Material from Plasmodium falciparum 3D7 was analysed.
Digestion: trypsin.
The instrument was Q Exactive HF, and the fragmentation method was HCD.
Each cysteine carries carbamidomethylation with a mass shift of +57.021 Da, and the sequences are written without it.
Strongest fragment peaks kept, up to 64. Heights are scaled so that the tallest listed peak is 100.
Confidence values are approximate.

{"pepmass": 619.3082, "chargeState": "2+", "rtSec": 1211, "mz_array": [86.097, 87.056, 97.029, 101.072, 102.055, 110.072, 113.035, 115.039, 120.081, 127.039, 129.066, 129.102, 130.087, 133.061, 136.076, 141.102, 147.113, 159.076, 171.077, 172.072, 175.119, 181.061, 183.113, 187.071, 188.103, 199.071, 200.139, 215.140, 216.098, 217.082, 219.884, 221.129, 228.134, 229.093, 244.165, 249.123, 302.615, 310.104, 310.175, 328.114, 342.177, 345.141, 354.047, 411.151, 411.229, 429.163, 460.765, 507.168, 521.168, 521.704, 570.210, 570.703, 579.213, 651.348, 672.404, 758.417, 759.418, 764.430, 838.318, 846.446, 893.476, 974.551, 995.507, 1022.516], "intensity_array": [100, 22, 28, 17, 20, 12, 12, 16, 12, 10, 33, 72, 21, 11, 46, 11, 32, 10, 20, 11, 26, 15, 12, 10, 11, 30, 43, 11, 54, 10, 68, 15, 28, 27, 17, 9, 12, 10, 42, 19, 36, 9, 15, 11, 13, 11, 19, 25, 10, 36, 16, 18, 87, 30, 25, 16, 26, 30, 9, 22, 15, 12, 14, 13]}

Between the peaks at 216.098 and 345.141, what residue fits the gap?
With a residue mass of 129.043, glutamate (E) matches the gap of 129.043.

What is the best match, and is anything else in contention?
TNEEINNIYK - 0.99

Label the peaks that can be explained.
86.097 immonium L/I; 87.056 immonium N; 102.055 immonium E; 129.102 y1-H2O; 130.087 y1-NH3; 136.076 immonium Y; 147.113 y1; 188.103 a2; 199.071 b2-NH3; 216.098 b2; 310.175 y2; 328.114 b3-NH3; 342.177 internal INN; 345.141 b3; 651.348 y5; 764.430 y6; 893.476 y7; 1022.516 y8

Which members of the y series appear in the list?
y1, y2, y5, y6, y7 and y8.

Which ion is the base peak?
m/z 86.097 corresponds to immonium L/I, i.e. the immonium ion of leucine or isoleucine.